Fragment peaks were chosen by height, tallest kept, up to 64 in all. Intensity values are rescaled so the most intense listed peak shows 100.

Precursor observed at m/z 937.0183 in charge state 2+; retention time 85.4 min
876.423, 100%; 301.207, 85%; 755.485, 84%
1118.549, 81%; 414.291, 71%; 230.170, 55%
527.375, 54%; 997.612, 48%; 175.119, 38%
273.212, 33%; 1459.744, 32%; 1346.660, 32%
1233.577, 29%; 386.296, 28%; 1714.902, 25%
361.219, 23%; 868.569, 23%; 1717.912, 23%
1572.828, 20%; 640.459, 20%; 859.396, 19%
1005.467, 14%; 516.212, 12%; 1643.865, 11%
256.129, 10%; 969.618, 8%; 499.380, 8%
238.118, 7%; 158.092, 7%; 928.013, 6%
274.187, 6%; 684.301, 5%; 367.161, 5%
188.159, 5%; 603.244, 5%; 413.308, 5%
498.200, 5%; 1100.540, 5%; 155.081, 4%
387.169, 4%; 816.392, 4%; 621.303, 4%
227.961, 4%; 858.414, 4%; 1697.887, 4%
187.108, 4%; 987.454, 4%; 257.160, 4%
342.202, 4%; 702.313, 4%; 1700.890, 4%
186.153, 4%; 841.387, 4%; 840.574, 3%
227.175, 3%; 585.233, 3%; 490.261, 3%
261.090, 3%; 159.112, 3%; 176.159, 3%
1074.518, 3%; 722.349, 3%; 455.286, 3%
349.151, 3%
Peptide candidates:
  [TMT6plex]-AILLDLEPGTMESVR	99%
Bonds covered: 13 of 14
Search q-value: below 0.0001
Species: Drosophila melanogaster
Neutral mass: 1872.022 Da
Residues the ladder does not order: P8-G9
Fragment ions:
y_1+ +R 175.119
y_2+ +V 274.187
y_3+ +S 361.219
y_4+ +E 490.261
y_5+ +M 621.303
y_6+ +T 722.349
y_8+ +PG 876.423
y_9+ +E 1005.467
y_10+ +L 1118.549
y_11+ +D 1233.577
y_12+ +L 1346.660
y_13+ +L 1459.744
y_14+ +I 1572.828
b_1+ +[TMT6plex]-A 301.207
b_2+ +I 414.291
b_3+ +L 527.375
b_4+ +L 640.459
b_5+ +D 755.485
b_6+ +L 868.569
b_7+ +E 997.612
y_1-NH3+ 158.092
y_2-NH3+ 257.160
y_8-H2O+ 858.414
y_8-NH3+ 859.396
y_9-H2O+ 987.454
y_10-H2O+ 1100.540
a_1+ 273.212
a_2+ 386.296
a_3+ 499.380
a_6+ 840.574
a_7+ 969.618
precursor-H2O++ 928.013
int(PG) 155.081
int(SV-CO) 159.112
int(SV) 187.108
int(IL) 227.175
int(PGT-H2O) 238.118
int(PGT) 256.129
int(ME) 261.090
int(LLD) 342.202
int(PGTM) 387.169
int(ILLD) 455.286
int(PGTME) 516.212
int(PGTMES) 603.244
whole tag 230.170

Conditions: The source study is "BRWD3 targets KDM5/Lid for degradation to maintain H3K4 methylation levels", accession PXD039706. Sample from Drosophila melanogaster. Experimental condition: material: embryos; time: 18-24 h after egg laying; extract: anti-HA immunoprecipitation; mixed conditions: BRWD3-HA IP and Oregon-R control IP, 3 replicates each. The sample was digested using trypsin. The instrument in this experiment was Orbitrap Fusion; ions were fragmented by HCD.